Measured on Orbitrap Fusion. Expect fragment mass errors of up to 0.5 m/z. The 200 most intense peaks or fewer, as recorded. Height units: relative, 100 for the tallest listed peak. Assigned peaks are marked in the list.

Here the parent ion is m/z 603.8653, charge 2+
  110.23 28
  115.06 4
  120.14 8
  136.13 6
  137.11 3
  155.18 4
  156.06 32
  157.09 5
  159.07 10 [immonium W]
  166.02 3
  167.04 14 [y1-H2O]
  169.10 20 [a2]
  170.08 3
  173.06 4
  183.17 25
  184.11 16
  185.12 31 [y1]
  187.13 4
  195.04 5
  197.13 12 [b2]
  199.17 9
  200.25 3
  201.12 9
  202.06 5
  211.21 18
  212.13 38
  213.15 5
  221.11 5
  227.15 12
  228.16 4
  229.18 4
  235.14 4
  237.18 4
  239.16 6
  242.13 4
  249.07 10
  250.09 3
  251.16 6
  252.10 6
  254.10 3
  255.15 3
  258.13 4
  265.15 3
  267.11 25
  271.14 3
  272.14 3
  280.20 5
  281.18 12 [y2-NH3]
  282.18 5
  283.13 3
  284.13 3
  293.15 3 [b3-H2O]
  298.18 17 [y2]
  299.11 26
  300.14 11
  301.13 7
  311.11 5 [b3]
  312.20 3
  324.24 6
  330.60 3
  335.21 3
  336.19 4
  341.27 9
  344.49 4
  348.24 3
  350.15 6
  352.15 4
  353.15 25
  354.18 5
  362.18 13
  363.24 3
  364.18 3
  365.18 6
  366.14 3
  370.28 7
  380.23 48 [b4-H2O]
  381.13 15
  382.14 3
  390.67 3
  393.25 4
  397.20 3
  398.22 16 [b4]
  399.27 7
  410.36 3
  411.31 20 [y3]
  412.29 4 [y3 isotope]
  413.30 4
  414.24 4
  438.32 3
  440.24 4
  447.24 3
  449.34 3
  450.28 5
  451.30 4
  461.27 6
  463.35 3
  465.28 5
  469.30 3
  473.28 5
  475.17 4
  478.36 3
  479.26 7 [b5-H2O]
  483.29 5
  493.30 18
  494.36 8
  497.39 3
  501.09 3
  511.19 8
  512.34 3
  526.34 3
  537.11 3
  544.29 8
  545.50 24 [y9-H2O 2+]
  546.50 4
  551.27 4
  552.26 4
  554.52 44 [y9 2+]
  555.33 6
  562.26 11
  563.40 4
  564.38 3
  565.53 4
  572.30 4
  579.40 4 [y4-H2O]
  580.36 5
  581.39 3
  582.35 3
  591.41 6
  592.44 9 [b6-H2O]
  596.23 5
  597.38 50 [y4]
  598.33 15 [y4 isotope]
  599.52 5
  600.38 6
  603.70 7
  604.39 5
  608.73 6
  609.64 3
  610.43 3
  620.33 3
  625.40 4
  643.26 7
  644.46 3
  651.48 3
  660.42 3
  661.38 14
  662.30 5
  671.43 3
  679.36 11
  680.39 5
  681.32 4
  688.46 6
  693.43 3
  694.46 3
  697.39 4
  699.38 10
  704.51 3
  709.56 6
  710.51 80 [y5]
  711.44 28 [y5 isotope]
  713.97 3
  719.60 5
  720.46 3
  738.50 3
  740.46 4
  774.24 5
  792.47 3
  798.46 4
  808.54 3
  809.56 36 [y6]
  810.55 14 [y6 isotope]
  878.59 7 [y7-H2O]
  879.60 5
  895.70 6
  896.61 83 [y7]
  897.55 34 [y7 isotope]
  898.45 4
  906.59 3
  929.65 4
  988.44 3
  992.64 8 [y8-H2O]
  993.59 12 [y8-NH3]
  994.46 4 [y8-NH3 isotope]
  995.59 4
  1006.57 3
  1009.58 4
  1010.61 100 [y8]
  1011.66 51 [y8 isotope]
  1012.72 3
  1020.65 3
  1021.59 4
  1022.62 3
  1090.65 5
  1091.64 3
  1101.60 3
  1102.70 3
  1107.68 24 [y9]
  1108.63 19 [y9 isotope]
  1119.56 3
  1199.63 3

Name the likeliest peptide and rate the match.
VPNSVLWLLR[Label:13C(6)15N(4)] (almost certain)